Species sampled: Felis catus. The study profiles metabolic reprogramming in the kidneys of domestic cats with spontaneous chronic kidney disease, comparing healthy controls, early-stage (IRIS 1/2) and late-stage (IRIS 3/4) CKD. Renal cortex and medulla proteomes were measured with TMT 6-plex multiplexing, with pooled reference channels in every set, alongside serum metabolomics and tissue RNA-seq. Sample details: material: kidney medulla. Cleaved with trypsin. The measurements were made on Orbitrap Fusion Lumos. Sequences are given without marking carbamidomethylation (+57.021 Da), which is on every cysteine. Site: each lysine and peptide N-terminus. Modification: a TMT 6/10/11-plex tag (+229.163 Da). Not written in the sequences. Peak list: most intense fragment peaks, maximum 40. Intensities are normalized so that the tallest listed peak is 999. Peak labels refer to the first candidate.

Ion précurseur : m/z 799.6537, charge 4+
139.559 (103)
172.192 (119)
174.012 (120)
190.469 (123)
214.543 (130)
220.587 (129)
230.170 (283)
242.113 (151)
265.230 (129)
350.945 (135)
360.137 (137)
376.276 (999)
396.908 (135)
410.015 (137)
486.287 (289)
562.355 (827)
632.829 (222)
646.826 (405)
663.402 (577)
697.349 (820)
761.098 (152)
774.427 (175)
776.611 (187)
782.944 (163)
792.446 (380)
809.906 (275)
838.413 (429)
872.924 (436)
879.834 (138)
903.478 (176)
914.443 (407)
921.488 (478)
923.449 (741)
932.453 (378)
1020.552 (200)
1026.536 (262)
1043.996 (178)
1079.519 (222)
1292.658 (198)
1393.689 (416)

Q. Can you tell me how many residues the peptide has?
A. It contains 26 residues.

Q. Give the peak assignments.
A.
- 376.276: y1 +K
- 562.355: y2 +W
- 663.402: y3 +T
- 792.446: y4 +E
- 921.488: y5 +E
- 1020.552: y6 +V
- 486.287: b2 +QQ
- 1026.536: b8
- 646.826: b10(2+) +HE
- 1393.689: b11 +T
- 697.349: b11(2+)
- 809.906: b13(2+) +PQ
- 838.413: b14(2+) +G
- 932.453: b16(2+) +ST
- 774.427: y4-H2O
- 903.478: y5-H2O
- 872.924: b15-H2O(2+)
- 923.449: b16-H2O(2+)
- 1043.996: b19-H2O(2+)
- 1079.519: b20-H2O(2+)
- 242.113: internal PGS
- 230.170: tag ion

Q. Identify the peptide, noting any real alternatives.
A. QQPEVGASHETPQGSTPGSAVEETWK
Confidence in the match: 0.99